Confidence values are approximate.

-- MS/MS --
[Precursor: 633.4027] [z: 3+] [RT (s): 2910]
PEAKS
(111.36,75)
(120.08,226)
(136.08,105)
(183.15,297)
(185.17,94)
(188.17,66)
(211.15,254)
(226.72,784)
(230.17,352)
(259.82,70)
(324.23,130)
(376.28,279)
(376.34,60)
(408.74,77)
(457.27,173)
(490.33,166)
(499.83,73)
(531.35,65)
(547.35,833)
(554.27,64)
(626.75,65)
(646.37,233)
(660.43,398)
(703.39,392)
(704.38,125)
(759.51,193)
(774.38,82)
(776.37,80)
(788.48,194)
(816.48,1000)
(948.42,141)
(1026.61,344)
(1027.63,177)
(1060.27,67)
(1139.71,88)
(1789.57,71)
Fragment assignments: {"376.28": "y1+ +K(tmt)", "490.33": "y2+ +N", "547.35": "y3+ +G", "660.43": "y4+ +L", "759.51": "y5+ +V", "531.35": "b3+ +(tmt)-TSL", "646.37": "b4+ +N(deam)", "703.39": "b5+ +G", "816.48": "b6+ +I", "1026.61": "b8+ +PL", "1139.71": "b9+ +L", "788.48": "a6+", "183.15": "int IP-CO", "211.15": "int IP", "324.23": "int IPL", "230.17": "intact tag", "1027.63": "b8+ isotope"}
Candidates: {"(tmt)-TSLN(deam)GIPLLVLGNK(tmt)": 0.98}
Molecular formula: C81[13C]8H154N18[15N]2O24
Monoisotopic mass: 1897.1654 Da
Mass error: +11.0 ppm
Share of listed intensity explained: 68%
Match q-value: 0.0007
Neutral mass: 1897.186 Da

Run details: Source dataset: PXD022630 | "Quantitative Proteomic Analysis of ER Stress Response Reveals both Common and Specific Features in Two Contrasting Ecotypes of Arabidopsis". Source species: Arabidopsis thaliana. The digest was prepared with trypsin. Instrument: Q Exactive; fragmentation: HCD.